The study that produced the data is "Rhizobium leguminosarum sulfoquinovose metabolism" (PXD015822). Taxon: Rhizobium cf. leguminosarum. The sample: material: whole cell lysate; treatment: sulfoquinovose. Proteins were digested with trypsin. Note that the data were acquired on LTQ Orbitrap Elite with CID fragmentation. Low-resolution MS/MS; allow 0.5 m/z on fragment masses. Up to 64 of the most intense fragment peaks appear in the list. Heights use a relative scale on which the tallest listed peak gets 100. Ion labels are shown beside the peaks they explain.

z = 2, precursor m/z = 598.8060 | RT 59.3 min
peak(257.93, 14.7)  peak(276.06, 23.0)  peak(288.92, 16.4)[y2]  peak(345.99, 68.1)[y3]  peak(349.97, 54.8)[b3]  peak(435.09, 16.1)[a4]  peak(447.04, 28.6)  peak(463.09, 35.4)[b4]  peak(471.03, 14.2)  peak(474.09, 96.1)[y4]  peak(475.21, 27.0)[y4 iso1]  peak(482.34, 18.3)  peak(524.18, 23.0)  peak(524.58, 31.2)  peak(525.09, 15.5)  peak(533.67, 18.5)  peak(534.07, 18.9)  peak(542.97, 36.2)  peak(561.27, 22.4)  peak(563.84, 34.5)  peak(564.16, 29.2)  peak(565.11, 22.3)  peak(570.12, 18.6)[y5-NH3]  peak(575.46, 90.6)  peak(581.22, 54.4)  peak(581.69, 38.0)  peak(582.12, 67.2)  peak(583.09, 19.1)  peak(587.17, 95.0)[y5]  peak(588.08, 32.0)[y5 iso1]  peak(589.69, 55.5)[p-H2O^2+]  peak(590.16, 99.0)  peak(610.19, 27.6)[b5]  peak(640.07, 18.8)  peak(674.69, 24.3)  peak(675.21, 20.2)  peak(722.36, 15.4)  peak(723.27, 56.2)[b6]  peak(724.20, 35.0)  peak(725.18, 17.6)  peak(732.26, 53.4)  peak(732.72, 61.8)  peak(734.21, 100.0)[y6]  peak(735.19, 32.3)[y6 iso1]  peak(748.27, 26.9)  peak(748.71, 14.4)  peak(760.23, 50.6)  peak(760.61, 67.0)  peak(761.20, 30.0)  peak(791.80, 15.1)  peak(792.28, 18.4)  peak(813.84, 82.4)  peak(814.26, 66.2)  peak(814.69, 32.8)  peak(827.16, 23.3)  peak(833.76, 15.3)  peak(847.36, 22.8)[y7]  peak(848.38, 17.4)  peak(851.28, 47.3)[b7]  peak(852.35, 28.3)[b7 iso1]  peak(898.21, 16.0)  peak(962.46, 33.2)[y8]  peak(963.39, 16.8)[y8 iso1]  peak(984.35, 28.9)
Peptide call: AYDLFLQGNR 99%
Elemental formula: C54H81N15O16 | Calculated mass: 1195.5986 Da | Precursor mass error: -0.9 ppm | Share of listed intensity explained: 37% | Backbone bonds with an ion: 7 of 9 | Observed mass: 1195.597 Da | Order taken from the database: A1-Y2, N9-R10